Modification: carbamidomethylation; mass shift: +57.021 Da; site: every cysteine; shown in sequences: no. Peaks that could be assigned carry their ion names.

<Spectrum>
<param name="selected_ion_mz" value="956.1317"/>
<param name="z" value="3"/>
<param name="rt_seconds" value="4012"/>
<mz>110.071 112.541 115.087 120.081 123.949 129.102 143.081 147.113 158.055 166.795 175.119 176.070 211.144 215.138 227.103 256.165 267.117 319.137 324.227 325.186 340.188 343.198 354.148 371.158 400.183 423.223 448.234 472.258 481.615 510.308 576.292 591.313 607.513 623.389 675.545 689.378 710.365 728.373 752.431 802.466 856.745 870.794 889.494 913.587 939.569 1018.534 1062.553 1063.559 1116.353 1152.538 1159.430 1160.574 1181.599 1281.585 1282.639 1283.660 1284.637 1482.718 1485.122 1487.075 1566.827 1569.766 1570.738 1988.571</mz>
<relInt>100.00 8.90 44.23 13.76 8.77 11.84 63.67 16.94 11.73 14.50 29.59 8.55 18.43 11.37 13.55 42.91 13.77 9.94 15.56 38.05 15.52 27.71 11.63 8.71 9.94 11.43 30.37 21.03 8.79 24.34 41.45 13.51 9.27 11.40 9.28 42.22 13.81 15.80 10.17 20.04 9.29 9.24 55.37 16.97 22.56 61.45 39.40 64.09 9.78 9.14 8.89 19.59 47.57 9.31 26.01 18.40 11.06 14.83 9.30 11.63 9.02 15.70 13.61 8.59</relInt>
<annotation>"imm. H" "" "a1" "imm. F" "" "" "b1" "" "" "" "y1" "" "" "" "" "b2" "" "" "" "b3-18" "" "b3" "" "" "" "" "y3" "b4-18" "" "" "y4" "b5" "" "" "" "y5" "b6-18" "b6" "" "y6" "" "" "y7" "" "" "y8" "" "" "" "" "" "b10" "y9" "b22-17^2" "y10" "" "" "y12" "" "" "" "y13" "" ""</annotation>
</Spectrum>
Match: (+43.01)-VLSFTHPTSFHSAETYESLLQCLR
Confidence: very strong
Modified residues: carbamylation on the N-terminus
Calculated monoisotopic mass: 2865.3756 Da
Share of listed intensity explained: 59%
Protein match: Sister chromatid cohesion protein PDS5 homolog A (PDS5A, Q29RF7)
Location: 665-688
Taxon: Homo sapiens
Measured neutral mass: 2865.373 Da

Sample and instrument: The sample was obtained from Homo sapiens. Sample conditions: clinical group: histologically normal; time: adult; material: monocytes; extract: basic reversed-phase peptide fractionation; method: basic reversed-phase fractionation, LTQ Orbitrap Velos; fraction: 02. Digestion was done with trypsin. Peptide fragmentation: HCD.